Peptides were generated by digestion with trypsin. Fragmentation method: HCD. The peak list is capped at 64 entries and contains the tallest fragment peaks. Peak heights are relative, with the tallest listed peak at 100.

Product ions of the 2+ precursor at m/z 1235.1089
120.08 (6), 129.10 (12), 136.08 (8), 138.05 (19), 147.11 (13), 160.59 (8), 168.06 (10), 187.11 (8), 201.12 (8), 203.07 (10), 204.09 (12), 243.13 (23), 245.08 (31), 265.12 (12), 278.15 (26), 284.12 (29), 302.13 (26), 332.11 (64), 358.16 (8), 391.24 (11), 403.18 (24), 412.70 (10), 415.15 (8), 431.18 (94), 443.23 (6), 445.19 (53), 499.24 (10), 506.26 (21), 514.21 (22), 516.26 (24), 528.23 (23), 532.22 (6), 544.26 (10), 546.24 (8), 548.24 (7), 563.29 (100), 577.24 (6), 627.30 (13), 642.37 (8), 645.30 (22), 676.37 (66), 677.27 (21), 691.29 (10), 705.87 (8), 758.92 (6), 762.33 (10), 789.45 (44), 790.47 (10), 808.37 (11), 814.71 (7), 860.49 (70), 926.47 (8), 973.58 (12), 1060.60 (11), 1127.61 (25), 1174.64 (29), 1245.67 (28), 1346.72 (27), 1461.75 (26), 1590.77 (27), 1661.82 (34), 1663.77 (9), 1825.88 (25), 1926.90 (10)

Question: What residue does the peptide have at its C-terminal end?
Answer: K (lysine).

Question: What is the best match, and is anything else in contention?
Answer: VSDEITYAEDTANSIALLGDLMK - 99%

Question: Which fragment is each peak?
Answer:
147.11  y1
278.15  y2
391.24  y3
506.26  y4
563.29  y5
676.37  y6
789.45  y7
860.49  y8
973.58  y9
1060.60  y10
1174.64  y11
1245.67  y12
1346.72  y13
1461.75  y14
1590.77  y15
1661.82  y16
187.11  b2
302.13  b3
431.18  b4
544.26  b5
645.30  b6
808.37  b7
129.10  y1-H2O
284.12  b3-H2O
627.30  b6-H2O
403.18  a4
516.26  a5
201.12  internal-SI
203.07  internal-SD
243.13  internal-EI
245.08  internal-DE
265.12  internal-TY
332.11  internal-SDE
358.16  internal-DEI
445.19  internal-SDEI
136.08  Imm-Y

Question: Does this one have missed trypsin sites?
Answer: Missed cleavages: none.

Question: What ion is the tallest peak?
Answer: The peak at m/z 563.29 is y5: the last 5 residues (GDLMK), charge 1+.

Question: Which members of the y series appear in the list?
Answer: y1, y2, y3, y4, y5, y6, y7, y8, y9, y10, y11, y12, y13, y14, y15 and y16.